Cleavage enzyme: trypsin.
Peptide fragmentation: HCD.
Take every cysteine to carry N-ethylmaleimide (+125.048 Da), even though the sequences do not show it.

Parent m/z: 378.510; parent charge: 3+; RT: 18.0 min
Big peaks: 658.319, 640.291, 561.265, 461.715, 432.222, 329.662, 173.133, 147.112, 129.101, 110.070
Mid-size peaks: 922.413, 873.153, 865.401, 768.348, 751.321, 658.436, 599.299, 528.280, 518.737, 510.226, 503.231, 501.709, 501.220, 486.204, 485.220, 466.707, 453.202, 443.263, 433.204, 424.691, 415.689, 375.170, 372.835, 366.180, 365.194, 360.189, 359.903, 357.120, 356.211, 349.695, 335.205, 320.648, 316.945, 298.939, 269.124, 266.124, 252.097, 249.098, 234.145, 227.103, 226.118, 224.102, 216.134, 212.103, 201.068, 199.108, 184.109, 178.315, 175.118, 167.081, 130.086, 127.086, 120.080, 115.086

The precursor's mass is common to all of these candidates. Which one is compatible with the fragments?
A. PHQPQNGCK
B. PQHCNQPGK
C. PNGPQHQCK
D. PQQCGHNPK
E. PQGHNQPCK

PNGPQHQCK, candidate C. Match counts for b and y ions: 3 for A, 3 for B, 14 for C, 3 for D and 4 for E.

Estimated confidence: 99%
Fragment matches: [(110.07, "imm(H)"), (129.10, "y1-H2O+"), (130.09, "y1-NH3+"), (147.11, "y1+"), (184.11, "a2+"), (212.10, "b2+"), (252.10, "b3-NH3+"), (269.12, "b3+"), (320.65, "y4++"), (366.18, "b4+"), (372.84, "prec-NH3+++"), (375.17, "y2+"), (424.69, "y6-NH3++"), (433.20, "y6++"), (453.20, "y7-NH3++"), (461.72, "y7++"), (485.22, "y3-H2O+"), (486.20, "y3-NH3+"), (503.23, "y3+"), (510.23, "y8-NH3++"), (518.74, "y8++"), (640.29, "y4+"), (751.32, "y5-NH3+"), (768.35, "y5+"), (865.40, "y6+"), (922.41, "y7+")]